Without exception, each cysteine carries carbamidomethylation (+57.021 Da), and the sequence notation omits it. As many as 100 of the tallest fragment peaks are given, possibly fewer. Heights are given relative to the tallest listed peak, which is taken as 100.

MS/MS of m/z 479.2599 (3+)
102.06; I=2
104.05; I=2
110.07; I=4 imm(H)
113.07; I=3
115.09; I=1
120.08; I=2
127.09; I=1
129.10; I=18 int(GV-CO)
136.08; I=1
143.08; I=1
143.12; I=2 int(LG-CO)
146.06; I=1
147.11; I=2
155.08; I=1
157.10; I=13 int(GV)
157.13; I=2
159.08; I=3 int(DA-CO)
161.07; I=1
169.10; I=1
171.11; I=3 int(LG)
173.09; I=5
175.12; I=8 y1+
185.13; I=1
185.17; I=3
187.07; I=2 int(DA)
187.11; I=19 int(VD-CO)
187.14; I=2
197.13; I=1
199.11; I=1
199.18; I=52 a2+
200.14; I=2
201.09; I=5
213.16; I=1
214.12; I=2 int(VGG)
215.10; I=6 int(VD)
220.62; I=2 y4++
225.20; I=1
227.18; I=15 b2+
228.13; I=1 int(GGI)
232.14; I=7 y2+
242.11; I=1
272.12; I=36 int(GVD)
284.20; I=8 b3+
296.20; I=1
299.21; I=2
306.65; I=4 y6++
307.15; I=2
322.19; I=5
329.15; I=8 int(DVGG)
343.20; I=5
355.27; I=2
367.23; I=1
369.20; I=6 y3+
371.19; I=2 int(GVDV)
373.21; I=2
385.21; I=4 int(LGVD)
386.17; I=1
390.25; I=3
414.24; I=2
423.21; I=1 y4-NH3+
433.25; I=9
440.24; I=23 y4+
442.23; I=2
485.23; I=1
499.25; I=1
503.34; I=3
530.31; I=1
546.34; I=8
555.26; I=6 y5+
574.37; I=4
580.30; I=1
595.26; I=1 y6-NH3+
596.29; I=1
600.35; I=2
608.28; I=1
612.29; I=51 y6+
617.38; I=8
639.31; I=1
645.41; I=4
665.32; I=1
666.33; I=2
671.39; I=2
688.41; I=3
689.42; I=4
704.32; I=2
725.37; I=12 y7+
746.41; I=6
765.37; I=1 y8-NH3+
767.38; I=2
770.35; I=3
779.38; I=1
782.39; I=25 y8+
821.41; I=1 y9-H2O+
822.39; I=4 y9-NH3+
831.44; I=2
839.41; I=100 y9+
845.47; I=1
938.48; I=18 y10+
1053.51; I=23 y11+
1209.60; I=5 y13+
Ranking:
1. LLGVDVGGIGDAHGR: secure, 99%
Formula: C61H102N20O20; Mass error: -0.0 ppm; Share of listed intensity explained: 77%; Backbone bonds with an ion: 13 of 14; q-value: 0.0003; Neutral mass: 1434.758 Da; Order not shown by the fragments: none

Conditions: The sample under study is from Enterobacter cloacae. Recorded for this sample: strain: ATCC 23355; material: cell lysate; extract: streptavidin enrichment of click-labelled proteins. Enzyme used for proteolysis: trypsin. Acquisition was done on Q Exactive Plus. These are deconvoluted peaks, so an ion of higher charge, the precursor included, can appear at its 1+ m/z.